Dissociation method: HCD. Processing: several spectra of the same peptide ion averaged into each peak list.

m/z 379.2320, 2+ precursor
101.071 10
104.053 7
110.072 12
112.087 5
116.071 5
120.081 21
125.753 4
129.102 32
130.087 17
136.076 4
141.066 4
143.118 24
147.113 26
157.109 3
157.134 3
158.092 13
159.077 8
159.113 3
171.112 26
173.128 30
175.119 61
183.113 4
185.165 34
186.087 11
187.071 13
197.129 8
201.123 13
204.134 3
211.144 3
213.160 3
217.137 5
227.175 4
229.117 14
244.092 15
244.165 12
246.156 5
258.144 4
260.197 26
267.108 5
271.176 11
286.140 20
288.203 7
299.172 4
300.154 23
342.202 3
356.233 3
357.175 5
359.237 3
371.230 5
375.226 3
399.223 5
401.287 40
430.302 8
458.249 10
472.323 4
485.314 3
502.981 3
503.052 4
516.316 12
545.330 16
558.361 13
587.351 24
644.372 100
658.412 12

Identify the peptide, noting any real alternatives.
LGADILR - 90%

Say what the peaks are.
644.372 [y6], 175.119 [y1], 401.287 [y3], 171.112 [b2], 587.351 [y5], 143.118 [a2], 300.154 [internal ADI], 244.092 [internal GAD], 158.092 [y1-NH3], 516.316 [y4], 271.176 [y2-NH3], 288.203 [y2], 357.175 [b4], 112.087 [immonium R-NH3], 157.109 [y1-H2O], 342.202 [internal DIL]

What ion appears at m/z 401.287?
The signal at m/z 401.287 is annotated y3: the last 3 residues (ILR), charge 1+.